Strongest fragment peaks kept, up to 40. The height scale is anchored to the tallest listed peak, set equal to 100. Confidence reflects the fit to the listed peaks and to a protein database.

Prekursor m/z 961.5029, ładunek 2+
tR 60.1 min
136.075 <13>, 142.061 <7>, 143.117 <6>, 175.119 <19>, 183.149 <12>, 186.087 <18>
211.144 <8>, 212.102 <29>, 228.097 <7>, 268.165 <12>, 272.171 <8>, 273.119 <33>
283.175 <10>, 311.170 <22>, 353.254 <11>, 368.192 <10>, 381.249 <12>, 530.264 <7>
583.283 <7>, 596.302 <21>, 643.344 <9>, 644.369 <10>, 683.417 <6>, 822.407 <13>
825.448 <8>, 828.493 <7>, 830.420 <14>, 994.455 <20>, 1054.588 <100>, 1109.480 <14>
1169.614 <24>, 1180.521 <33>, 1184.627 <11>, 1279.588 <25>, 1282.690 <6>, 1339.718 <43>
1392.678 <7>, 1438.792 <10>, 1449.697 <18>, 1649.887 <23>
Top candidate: [Carbamidomethyl]-TNPNVGLDPEALSLATPR
Estimated probability: 55%
Other possibilities: anything else, 45%
Neutral mass: 1920.991 Da
Ion assignments:
y1 175.119
y2 272.171
y6 644.369
y8 828.493
y10 1054.588
y11 1169.614
y12 1282.690
y13 1339.718
y14 1438.792
y16 1649.887
y16^2+ 825.448
b2 273.119
b5 583.283
internal-NP 212.102
internal-PNV 311.170
internal-PNVG 368.192
internal-PNVGLD 596.302

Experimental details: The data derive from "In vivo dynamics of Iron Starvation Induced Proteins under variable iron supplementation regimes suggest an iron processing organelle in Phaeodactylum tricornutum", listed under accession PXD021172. The sample was obtained from Phaeodactylum tricornutum. Sample conditions: material: cells. enzyme=trypsin. Instrument | Q Exactive Plus.